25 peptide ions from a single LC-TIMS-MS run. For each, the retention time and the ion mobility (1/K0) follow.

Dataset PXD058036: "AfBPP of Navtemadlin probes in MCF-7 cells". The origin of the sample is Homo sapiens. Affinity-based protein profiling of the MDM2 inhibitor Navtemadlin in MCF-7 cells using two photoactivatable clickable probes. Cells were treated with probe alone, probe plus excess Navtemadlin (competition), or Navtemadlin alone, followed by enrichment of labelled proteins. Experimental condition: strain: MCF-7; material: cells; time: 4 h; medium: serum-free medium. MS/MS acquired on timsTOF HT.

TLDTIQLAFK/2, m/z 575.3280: 15.0 min, 1/K0 0.870
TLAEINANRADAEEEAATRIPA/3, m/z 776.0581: 11.4 min, 1/K0 0.927
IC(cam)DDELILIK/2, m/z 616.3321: 20.2 min, 1/K0 0.898
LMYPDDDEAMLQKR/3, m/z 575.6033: 9.5 min, 1/K0 0.860
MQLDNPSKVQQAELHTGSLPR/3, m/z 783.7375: 9.4 min, 1/K0 1.015
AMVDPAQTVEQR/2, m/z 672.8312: 7.7 min, 1/K0 0.948
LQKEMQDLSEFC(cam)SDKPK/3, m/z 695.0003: 9.1 min, 1/K0 0.944
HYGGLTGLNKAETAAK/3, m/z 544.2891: 6.7 min, 1/K0 0.867
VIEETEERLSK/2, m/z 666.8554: 5.5 min, 1/K0 0.952
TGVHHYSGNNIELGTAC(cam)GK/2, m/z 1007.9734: 6.0 min, 1/K0 1.141
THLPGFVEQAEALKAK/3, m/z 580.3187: 9.8 min, 1/K0 0.900
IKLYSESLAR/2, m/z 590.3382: 7.9 min, 1/K0 0.910
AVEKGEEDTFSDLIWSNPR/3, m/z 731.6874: 15.0 min, 1/K0 0.878
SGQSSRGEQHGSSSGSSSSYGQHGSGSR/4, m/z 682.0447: 1.7 min, 1/K0 0.902
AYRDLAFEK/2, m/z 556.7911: 7.4 min, 1/K0 0.881
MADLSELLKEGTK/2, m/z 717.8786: 14.5 min, 1/K0 1.036
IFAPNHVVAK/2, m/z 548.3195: 6.9 min, 1/K0 0.874
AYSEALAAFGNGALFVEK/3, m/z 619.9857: 18.4 min, 1/K0 0.895
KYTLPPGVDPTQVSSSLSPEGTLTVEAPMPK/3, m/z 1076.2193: 20.3 min, 1/K0 1.082
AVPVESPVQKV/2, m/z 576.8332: 8.6 min, 1/K0 0.856
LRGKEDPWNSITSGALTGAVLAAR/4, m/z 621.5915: 16.7 min, 1/K0 0.861
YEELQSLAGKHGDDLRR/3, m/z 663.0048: 7.5 min, 1/K0 0.875
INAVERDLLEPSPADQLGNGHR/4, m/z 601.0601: 11.7 min, 1/K0 0.860
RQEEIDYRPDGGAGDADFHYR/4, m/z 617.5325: 7.7 min, 1/K0 0.897
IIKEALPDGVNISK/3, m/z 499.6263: 9.6 min, 1/K0 0.864